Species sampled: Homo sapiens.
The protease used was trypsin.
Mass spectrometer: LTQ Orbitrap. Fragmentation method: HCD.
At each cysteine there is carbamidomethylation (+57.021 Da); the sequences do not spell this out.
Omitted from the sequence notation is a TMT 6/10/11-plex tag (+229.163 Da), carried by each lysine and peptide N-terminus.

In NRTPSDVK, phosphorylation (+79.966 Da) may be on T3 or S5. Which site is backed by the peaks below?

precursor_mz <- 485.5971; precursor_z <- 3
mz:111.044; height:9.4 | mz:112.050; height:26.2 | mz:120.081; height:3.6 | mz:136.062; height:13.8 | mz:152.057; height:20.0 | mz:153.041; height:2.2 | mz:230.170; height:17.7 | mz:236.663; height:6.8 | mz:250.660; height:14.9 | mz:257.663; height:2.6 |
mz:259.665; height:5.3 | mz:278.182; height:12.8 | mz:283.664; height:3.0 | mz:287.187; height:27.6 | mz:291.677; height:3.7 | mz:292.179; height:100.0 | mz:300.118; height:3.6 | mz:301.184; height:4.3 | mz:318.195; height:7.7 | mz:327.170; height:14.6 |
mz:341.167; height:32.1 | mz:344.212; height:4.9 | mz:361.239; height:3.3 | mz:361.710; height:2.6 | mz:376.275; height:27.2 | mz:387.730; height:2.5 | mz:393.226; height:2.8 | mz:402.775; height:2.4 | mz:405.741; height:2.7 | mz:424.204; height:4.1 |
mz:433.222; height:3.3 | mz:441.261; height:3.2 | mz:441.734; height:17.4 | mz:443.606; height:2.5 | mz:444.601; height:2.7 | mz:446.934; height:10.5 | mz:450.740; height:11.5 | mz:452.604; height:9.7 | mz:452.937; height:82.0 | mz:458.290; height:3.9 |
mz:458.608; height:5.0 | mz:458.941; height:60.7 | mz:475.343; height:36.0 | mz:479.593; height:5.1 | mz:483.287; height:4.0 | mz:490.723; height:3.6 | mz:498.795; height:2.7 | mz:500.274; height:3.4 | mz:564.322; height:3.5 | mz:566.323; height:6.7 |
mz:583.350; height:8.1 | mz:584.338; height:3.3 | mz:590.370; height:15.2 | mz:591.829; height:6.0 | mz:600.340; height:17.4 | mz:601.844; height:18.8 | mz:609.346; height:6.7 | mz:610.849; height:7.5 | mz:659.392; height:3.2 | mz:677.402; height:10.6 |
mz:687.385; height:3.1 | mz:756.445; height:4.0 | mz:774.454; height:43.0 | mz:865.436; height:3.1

Ion evidence (b3^2 at 341.167, y4 at 677.402 and y5 at 774.454) fits T3, not S5. The peptide is NRT[Phospho]PSDVK, with the modification on T3.

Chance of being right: 0.99
Fragment matches:
- b3-H3PO4^2, 292.179
- parent-H3PO4^3, 452.937
- y5, 774.454
- y2, 475.343
- b3^2, 341.167
- y1, 376.275
- intact tag, 230.170
- b6-H3PO4^2, 441.734
- y3, 590.370
- b2^2, 250.660
- y4, 677.402
- b3-H3PO4, 583.350
- parent-H2O^3, 479.593
- b1, 344.212
- b5-H2O^2, 424.204
- b2-NH3, 483.287
- y5-H2O, 756.445
- int PSD, 300.118
- b6^2, 490.723
- y4-H2O, 659.392
- y5^2, 387.730